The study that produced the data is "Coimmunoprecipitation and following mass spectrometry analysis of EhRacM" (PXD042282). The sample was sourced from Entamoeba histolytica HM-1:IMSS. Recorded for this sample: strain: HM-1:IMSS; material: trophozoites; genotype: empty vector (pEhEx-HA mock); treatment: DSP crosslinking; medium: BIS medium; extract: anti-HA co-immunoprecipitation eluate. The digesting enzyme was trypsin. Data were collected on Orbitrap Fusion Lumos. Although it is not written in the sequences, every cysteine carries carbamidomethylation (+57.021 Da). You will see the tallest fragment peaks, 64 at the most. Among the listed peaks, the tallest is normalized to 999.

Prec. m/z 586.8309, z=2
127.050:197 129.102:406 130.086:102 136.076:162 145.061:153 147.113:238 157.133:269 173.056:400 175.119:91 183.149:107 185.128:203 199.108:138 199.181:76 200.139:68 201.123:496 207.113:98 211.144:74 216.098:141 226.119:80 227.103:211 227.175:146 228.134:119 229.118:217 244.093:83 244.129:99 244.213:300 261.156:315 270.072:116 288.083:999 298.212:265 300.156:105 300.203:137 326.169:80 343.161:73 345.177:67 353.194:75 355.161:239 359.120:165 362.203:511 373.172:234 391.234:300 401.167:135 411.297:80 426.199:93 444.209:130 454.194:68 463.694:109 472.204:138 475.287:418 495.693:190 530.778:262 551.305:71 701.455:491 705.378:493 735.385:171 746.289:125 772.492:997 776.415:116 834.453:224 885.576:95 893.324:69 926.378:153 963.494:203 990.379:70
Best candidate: GDDIAILLTNK
Chance of being right: 99%
Mods: none; Precursor mass error: +2.0 ppm; Backbone bonds with an ion: 8 of 10; Measured neutral mass: 1171.647 Da
Interpreted peaks: 288.083 b3, 772.492 y7, 362.203 y3, 201.123 int. DI-CO, 701.455 y6, 475.287 y4, 129.102 y1-H2O, 173.056 b2, 261.156 y2, 157.133 int. IA-CO, 298.212 int. IAI, 147.113 y1, 373.172 a4, 229.118 int. DI, 185.128 int. IA, 145.061 a2, 227.175 int. IL, 216.098 int. TN, 472.204 b5, 401.167 b4, 444.209 a5, 270.072 b3-H2O, 300.156 int. DIA, 130.086 y1-NH3, 244.129 y2-NH3, 885.576 y8, 411.297 int. IAIL, 199.181 int. IL-CO, 454.194 b5-H2O, 345.177 y3-NH3